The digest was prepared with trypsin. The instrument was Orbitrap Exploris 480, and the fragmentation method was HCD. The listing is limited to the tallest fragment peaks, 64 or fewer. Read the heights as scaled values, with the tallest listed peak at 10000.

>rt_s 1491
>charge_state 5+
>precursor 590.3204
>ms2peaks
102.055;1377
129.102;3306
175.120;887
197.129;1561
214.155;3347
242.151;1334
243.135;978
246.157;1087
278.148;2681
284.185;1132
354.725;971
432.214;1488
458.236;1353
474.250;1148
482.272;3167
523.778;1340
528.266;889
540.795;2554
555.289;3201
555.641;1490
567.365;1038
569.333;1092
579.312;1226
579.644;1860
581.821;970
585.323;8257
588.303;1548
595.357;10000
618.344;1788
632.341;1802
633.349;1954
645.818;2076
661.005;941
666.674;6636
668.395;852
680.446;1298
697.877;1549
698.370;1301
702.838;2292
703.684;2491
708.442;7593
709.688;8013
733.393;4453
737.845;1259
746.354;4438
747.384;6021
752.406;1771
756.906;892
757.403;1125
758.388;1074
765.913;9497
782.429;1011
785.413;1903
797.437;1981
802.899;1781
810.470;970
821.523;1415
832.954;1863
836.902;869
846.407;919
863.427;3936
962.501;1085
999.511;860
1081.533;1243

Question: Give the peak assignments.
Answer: 175.120 y1 +R, 540.795 y9^2, 633.349 y11^2 +GK, 697.877 y12^2 +E, 733.393 y13^2 +A, 797.437 y14^2 +K, 832.954 y15^2 +A, 555.641 y15^3, 632.341 y17^3 +TE, 999.511 y18^2 +C, 666.674 y18^3, 709.688 y19^3 +E, 747.384 y20^3 +L, 482.272 b4, 595.357 b5 +I, 708.442 b6 +I, 354.725 b6^2, 821.523 b7 +L, 567.365 a5, 680.446 a6, 243.135 int. LE, 102.055 imm. E

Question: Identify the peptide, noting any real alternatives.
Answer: PRDIIILECTEAKAEGKPTSRYVTTR (high, 99%)

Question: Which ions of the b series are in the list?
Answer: b4, b5, b6 and b7.

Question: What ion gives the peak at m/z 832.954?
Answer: mz=832.954; ion=y15^2; description=the last 15 residues (AKAEGKPTSRYVTTR), charge 2+

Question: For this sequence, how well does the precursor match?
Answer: Since the calculated m/z is 590.3192, the error works out to +2.0 ppm.

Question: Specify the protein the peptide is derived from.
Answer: Large ribosomal subunit protein bL33 (rpmG, B2ULP6), residues 2 to 27.